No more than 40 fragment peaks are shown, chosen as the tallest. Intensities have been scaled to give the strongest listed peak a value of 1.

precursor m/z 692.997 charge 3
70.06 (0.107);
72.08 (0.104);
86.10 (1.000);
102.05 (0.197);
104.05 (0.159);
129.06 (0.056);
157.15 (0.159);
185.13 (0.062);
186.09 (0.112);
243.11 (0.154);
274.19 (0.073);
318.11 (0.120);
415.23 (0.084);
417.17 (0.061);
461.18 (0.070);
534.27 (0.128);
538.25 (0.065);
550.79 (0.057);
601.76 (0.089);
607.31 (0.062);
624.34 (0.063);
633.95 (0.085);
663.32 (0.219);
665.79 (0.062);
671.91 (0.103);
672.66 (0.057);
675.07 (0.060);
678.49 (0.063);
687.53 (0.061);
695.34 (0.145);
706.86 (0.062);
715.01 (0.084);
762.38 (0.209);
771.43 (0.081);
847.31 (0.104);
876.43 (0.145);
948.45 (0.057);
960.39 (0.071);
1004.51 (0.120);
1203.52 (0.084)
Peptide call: ADMVDDAELIELVEMEVR
Confidence: 99%
Competing matches: -
Monoisotopic mass: 2075.9755 Da
Backbone bonds with an ion: 9 of 17
Order taken from the database: A1-M3, D5-E8, E11-L12, M15-E16, V17-R18
Annotation: y2 274.19, y4 534.27, y5 663.32, y6 762.38, y8 1004.51, b3 318.11, b4 417.17, b8 847.31, b9 960.39, immonium V 72.08, immonium L/I 86.10, immonium E 102.05, immonium M 104.05

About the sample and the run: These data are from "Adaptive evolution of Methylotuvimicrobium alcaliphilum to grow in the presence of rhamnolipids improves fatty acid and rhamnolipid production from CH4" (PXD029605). The sample is from Methylotuvimicrobium alcaliphilum 20Z. Recorded for this sample: material: cells; medium: Pi medium with methane. The sample was digested using trypsin. Instrument for these spectra: 6550 iFunnel Q-TOF LC/MS.